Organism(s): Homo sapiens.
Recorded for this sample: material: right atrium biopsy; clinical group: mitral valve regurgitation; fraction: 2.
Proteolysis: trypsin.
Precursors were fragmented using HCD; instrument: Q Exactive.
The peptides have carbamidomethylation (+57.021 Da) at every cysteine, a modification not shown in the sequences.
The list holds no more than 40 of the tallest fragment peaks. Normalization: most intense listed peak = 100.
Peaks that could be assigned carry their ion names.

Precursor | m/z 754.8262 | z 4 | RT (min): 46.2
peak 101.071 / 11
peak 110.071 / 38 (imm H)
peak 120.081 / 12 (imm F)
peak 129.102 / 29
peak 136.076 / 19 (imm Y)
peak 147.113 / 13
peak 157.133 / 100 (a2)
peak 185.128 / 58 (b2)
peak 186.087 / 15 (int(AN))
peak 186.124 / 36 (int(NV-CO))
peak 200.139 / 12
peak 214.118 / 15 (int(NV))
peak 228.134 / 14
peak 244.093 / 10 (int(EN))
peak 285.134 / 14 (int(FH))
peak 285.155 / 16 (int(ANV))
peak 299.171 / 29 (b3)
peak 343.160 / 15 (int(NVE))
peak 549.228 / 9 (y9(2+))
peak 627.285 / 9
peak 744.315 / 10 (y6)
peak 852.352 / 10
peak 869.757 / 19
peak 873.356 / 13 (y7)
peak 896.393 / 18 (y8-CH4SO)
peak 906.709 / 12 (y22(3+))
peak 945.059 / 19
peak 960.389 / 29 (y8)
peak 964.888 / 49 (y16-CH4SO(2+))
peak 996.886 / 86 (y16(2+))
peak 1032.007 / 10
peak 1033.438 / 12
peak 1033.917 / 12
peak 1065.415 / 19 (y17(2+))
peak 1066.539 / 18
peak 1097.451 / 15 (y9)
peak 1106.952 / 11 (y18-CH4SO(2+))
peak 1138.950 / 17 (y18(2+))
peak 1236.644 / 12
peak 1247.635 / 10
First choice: LANVENVFHPVECSYCHSESMM(ox)GFR
P(correct): 0.45
Competing matches: LANVENVFHPVECSYCHSESM(ox)MGFR [0.40]
Too few site-determining ions to place the modification firmly.
Protein: Dystrobrevin alpha (DTNA, Q9Y4J8); Neutral mass: 3015.276 Da